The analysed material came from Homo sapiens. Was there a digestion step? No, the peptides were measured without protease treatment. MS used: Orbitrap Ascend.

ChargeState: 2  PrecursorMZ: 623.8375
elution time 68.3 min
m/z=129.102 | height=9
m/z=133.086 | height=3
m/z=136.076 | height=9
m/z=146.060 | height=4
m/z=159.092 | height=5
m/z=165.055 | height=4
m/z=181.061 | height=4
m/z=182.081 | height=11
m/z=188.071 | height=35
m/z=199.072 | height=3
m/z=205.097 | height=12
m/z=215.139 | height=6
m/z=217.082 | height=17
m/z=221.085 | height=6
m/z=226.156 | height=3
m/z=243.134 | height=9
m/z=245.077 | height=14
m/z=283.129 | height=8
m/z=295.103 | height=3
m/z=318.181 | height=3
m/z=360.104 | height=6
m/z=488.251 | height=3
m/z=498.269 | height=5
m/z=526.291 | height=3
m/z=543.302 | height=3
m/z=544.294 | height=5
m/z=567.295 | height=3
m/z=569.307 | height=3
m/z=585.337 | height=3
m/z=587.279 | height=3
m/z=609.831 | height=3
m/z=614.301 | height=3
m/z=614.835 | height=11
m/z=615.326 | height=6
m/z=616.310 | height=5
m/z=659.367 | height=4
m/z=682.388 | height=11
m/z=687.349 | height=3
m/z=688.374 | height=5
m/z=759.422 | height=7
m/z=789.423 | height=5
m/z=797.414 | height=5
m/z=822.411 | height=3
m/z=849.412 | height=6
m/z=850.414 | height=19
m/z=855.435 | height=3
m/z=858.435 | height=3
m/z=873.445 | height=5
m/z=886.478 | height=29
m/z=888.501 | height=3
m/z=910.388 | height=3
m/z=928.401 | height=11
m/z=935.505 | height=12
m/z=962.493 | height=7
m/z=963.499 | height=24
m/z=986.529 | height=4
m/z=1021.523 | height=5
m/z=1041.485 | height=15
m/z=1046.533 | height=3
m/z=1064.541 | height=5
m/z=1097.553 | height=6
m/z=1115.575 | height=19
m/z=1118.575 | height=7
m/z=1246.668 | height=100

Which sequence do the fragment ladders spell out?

In neutral form, the 2+ precursor at m/z 623.8375 has a mass of 1245.660 Da.

y ions read from the C-terminal end; the starting point is water plus a proton (19.018):
y ion 759.422: +740.404 = residues left unassigned
y ion 1021.523: +262.101 = a mass that would fit D + F
y ion 1118.575: +97.052 = P
Subtracting the last y ion from MH+: 128.09 = K

b ladder (N-terminus first), start = proton (1.007):
b2 226.156: +225.149 = a mass that would fit K + P
b4 488.251: +262.095 = a mass that would fit D + F, or M + M
b5 616.310: +128.059 = Q
b7 873.445: +257.135 = a mass that would fit A + W, or E + K, or R + T
b8 986.529: +113.084 = L/I
b9 1115.575: +129.046 = E
Final b -> MH+ less water: 113.08 = L/I

Together the steps give KP[gap 262.095]Q[gap 257.135]LEL, with each open stretch written as its mass. L is written for L/I.

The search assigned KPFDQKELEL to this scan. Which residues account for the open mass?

262.095 = FD (calculated 262.095)
257.135 = KE (calculated 257.138)
Peptide mass: 1245.661 Da (calculated).

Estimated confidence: 0.99
What each peak is: y6 (759.422), y8 (1021.523), y9 (1118.575), b2 (226.156), b4 (488.251), b5 (616.310), b7 (873.445), b8 (986.529), b9 (1115.575), y2-H2O (243.134), b7-H2O (855.435), precursor-H2O²⁺ (614.835), precursor-NH3²⁺ (615.326), precursor (1246.668)
Probable co-eluting peptide: DEDPTGNKALW, charge 2, m/z 623.29; its peaks: y1 (205.097), b2 (245.077), y2 (318.181), b3 (360.104), y6 (688.374), y7 (789.423), y8 (886.478), b9 (928.401), b10 (1041.485)